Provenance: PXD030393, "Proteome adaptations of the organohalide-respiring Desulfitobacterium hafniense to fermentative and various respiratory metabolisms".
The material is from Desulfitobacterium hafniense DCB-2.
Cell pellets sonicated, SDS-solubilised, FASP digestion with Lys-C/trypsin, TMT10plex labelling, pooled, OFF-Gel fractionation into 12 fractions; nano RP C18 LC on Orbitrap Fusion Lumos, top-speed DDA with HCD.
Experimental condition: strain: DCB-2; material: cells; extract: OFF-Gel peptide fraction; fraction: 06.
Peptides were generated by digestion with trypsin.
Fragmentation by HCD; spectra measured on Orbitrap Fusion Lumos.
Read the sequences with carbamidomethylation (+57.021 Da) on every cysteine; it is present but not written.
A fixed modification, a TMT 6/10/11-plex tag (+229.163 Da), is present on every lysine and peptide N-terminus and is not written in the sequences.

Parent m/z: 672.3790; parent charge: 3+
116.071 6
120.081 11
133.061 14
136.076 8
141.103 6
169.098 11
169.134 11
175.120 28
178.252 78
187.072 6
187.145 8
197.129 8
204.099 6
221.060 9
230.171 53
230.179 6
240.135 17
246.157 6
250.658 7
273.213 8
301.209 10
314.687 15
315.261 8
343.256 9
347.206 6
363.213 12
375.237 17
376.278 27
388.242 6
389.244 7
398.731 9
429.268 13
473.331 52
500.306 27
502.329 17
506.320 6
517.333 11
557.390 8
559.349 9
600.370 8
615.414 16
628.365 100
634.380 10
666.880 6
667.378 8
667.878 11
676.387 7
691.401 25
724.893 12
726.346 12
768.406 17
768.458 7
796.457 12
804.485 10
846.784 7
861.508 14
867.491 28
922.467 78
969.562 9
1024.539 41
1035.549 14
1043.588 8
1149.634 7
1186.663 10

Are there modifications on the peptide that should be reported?
No.

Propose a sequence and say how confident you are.
1) AGAAQPAAILPVYSETAR (99%)

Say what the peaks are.
- b5, 628.37
- y8, 922.47
- tag ion, 230.17
- y1, 175.12
- b8, 867.49
- b4, 500.31
- int(PAA), 240.14
- y9, 1035.55
- b3, 429.27
- b7, 796.46
- y6, 726.35
- b1, 301.21
- a5, 600.37
- a1, 273.21
- Y immonium, 136.08
- a7, 768.46
- y2, 246.16
- y3, 347.21

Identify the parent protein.
ATP-dependent DNA helicase RecG (Dhaf_3834, B8FS62), residues 268 to 285.

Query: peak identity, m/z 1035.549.
The signal at m/z 1035.549 corresponds to y9, namely the last 9 residues (LPVYSETAR), charge 1+.

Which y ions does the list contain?
y1, y2, y3, y6, y8 and y9.

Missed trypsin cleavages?
None present.